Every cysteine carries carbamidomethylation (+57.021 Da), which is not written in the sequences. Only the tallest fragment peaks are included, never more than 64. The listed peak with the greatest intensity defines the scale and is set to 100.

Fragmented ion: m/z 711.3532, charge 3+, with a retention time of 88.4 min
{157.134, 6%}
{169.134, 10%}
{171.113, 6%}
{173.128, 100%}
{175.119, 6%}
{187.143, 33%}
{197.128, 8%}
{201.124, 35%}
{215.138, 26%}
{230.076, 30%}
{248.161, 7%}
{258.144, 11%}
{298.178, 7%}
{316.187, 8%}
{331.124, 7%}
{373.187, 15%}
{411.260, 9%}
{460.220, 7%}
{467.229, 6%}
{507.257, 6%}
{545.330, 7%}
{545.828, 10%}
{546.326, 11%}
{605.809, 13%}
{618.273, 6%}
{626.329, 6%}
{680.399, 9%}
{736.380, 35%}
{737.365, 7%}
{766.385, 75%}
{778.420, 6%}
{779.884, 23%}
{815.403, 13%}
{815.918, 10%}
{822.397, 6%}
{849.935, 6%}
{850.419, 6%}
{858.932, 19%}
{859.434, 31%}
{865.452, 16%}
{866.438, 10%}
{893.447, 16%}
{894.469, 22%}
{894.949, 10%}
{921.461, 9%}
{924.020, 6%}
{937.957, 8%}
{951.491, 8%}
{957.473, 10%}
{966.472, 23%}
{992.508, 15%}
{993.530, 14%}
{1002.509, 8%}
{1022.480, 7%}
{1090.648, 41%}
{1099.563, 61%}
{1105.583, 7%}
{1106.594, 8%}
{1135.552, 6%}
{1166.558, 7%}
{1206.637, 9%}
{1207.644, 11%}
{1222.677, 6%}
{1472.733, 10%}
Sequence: SLGSASASPFQPHVPYSPFR - 0.99
Elemental formula: C98H142N26O28
Theoretical neutral mass: 2131.0487 Da
Protein match: Protein LSM14 homolog B isoform X2 (Lsm14b, A0A9J7G450)
Protein positions: 99-118
Protein's organism: Cricetulus griseus
Specificity: one end was not made by the enzyme
Annotation:
| m/z | ion |
|---|---|
| 169.134 | int. VP-CO |
| 171.113 | int. LG |
| 173.128 | a2 |
| 175.119 | y1 |
| 197.128 | int. VP |
| 201.124 | b2 |
| 258.144 | b3 |
| 373.187 | int. PFQ |
| 460.220 | int. SPFQ |
| 605.809 | y10-NH3 2+ |
| 736.380 | y12 2+ |
| 766.385 | y6 |
| 779.884 | y13 2+ |
| 815.403 | y14 2+ |
| 849.935 | y15-H2O 2+ |
| 850.419 | y15-NH3 2+ |
| 858.932 | y15 2+ |
| 859.434 | y15 2+ isotope |
| 865.452 | y7 |
| 937.957 | y17 2+ |
| 957.473 | y18-H2O 2+ |
| 966.472 | y18 2+ |
| 1002.509 | y8 |
| 1099.563 | y9 |

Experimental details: The sample was obtained from Cricetulus griseus. Sample conditions: strain: CHO-K1 (monoclonal antibody producing); material: cells; medium: SFM-II; treatment: 37 °C (no shift). Digestion enzyme: trypsin. How were the spectra acquired? On Orbitrap Eclipse, using HCD.